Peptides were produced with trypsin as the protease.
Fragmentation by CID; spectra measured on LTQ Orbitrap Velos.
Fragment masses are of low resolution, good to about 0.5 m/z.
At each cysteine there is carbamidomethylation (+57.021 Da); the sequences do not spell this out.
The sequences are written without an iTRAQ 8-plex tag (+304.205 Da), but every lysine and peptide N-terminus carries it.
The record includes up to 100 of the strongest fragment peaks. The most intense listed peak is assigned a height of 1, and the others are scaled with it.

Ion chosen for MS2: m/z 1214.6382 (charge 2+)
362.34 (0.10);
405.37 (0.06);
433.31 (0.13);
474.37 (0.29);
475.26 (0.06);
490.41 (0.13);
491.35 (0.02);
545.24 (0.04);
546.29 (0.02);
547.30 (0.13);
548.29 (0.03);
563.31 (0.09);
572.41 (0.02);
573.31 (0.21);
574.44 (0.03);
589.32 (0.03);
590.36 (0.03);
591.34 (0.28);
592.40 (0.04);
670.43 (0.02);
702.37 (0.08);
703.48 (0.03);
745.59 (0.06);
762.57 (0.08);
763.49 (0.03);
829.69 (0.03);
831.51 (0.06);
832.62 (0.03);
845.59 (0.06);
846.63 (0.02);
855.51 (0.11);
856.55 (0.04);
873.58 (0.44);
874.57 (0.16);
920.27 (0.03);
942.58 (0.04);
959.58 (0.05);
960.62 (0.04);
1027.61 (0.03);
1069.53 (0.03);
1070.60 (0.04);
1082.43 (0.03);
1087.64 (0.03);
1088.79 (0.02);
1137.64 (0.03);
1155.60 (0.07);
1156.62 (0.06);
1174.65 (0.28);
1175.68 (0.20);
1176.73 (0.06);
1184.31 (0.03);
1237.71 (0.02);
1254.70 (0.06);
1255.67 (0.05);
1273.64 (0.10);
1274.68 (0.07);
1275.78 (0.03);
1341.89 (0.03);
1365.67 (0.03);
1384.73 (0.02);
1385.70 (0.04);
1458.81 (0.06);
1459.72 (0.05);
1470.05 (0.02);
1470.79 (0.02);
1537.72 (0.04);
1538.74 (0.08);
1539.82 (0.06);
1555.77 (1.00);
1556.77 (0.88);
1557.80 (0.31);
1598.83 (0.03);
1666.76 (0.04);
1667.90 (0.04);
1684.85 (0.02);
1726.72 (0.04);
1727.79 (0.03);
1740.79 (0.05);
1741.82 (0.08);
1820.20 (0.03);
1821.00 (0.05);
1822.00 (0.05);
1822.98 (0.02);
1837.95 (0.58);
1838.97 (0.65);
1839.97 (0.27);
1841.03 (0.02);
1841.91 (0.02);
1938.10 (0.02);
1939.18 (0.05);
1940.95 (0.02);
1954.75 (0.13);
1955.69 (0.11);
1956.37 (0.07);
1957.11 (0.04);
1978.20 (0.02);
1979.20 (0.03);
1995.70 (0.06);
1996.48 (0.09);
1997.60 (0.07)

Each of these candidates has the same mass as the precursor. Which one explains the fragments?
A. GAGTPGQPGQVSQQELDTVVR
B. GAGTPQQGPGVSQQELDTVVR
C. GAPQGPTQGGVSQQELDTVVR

A, sequence GAGTPGQPGQVSQQELDTVVR.

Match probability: 0.99
Fragment assignments:
362.34	b1
405.37	a2
433.31	b2
474.37	y4
475.26	y4 13C
490.41	b3
491.35	b3 13C
563.31	a4
572.41	y5-NH3
573.31	b4-H2O
574.44	b4-H2O 13C
589.32	y5
591.34	b4
592.40	b4 13C
670.43	b5-H2O
702.37	y6
703.48	y6 13C
745.59	b6
831.51	y7
832.62	y7 13C
845.59	a7
855.51	b7-H2O
873.58	b7
874.57	b7 13C
959.58	y8
1027.61	b9
1069.53	y9-H2O
1070.60	y9-NH3
1087.64	y9
1088.79	y9 13C
1137.64	b10-H2O
1155.60	b10
1174.65	y10
1175.68	y10 13C
1237.71	b11-NH3
1254.70	b11
1273.64	y11
1274.68	y11 13C
1341.89	b12
1384.73	y12-NH3
1458.81	y13
1459.72	y13 13C
1538.74	y14-NH3
1539.82	y14-NH3 13C
1555.77	y14
1556.77	y14 13C
1726.72	b15
1727.79	b15 13C
1740.79	y16
1821.00	y17-NH3
1837.95	y17
1838.97	y17 13C
1938.10	b17-NH3
1939.18	y18
1954.75	b17
1955.69	b17 13C